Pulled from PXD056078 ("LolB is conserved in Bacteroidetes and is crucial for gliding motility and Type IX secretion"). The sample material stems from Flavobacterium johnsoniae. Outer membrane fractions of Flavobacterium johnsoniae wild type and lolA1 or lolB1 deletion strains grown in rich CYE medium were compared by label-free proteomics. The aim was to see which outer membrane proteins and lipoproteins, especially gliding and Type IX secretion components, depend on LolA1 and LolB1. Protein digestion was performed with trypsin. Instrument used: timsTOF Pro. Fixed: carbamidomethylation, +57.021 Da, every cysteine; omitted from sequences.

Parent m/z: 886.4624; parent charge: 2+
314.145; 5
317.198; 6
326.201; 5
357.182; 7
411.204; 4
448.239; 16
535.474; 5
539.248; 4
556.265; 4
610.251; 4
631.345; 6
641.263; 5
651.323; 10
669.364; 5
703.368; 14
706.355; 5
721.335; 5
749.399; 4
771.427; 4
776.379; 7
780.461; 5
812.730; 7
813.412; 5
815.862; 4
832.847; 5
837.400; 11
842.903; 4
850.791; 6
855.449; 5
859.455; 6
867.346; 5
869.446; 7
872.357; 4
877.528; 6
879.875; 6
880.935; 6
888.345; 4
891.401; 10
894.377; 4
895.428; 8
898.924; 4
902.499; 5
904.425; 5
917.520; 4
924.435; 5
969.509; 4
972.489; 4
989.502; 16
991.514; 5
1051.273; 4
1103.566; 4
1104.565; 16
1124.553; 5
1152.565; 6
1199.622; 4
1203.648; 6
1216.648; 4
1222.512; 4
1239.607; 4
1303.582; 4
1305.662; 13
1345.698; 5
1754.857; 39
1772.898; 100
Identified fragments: 317.198 [y3 +AAR], 448.239 [y4 +M], 902.499 [y9], 1103.566 [y11 +SN], 1216.648 [y12 +I], 1345.698 [y13 +E], 314.145 [b3 +QAN], 556.265 [b5 +LE], 669.364 [b6 +I], 1199.622 [y12-17], 813.412 [y16-18^2], 539.248 [b5-17], 924.435 [b9-17]
Putative peptide: QANLEISNAQAALMAAR
Chance of being right: 90%
Chemical formula: C73H126N24O25S
Mass error: +3.1 ppm
Cleavages seen: 7 of 16
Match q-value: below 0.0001
Protein match: Outer membrane protein-like protein (Fjoh_3959, A5FCU8)
Organism: Flavobacterium johnsoniae
Neutral mass: 1770.910 Da